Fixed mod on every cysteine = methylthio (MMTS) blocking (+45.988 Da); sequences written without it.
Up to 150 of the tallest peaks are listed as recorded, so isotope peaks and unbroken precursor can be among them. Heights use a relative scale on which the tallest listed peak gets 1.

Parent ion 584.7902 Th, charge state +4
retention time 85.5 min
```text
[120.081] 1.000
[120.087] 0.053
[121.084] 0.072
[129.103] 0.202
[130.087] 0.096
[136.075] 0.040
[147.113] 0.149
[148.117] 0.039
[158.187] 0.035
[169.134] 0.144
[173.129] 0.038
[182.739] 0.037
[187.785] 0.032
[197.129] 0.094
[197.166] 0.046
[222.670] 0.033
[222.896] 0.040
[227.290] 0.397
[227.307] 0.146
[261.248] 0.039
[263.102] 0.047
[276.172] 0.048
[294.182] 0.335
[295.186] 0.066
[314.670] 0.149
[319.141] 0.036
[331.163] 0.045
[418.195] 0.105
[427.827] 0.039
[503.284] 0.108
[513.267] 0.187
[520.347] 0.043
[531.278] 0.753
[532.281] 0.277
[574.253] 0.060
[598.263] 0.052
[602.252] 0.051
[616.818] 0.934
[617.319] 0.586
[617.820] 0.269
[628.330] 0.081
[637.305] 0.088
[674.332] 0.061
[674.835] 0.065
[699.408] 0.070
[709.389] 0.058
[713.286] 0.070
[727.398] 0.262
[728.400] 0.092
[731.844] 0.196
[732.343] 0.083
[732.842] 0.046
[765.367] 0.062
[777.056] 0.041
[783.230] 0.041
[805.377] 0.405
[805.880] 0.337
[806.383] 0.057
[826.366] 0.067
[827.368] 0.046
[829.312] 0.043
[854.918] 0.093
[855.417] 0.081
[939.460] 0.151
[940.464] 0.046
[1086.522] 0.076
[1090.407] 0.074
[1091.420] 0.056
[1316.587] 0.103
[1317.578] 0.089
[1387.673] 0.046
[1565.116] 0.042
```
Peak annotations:
m/z 147.113: y1 +K
m/z 294.182: y2 +F
m/z 520.347: y4 +LL
m/z 616.818: y11++
m/z 674.332: y12++ +D
m/z 731.844: y13++ +D
m/z 805.377: y14++ +F
m/z 854.918: y15++ +V
m/z 331.163: b3 +KSD
m/z 418.195: b4 +S
m/z 531.278: b5 +L
m/z 628.330: b6 +P
m/z 314.670: b6++
m/z 727.398: b7 +V
m/z 765.367: b14++
m/z 129.103: y1-H2O
m/z 130.087: y1-NH3
m/z 276.172: y2-H2O
m/z 513.267: b5-H2O
m/z 709.389: b7-H2O
m/z 1086.522: b10-H2O
m/z 503.284: a5
m/z 699.408: a7
m/z 169.134: internal PV-CO
m/z 197.129: internal PV
m/z 263.102: internal FD
m/z 574.253: internal PVFDD
m/z 598.263: internal PGRDGD
m/z 120.081: immonium F
m/z 121.084: immonium F iso1
m/z 148.117: y1 iso1
m/z 295.186: y2 iso1
m/z 532.281: b5 iso1
m/z 617.319: y11++ iso1
m/z 617.820: y11++ iso2
m/z 674.835: y12++ iso1
m/z 728.400: b7 iso1
m/z 732.343: y13++ iso1
m/z 732.842: y13++ iso2
m/z 805.880: y14++ iso1
m/z 806.383: y14++ iso2
m/z 855.417: y15++ iso1
Proposed peptide: KSDSLPVFDDPGRDGDDLLFK
Confidence in the match: 99%
Calculated monoisotopic mass: 2335.1332 Da | Error: -0.6 ppm | Explained intensity: 79% | Bonds covered: 12 of 20 | Neutral mass: 2335.132 Da

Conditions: Sample origin: Arabidopsis thaliana. The sample: strain: Col-0; material: seedlings, 7-day-old; extract: streptavidin pull-down of biotinylated proteins, on-bead trypsin digest. Protease used: trypsin. Tandem mass spectra were obtained on Orbitrap Exploris 480 by means of HCD fragmentation.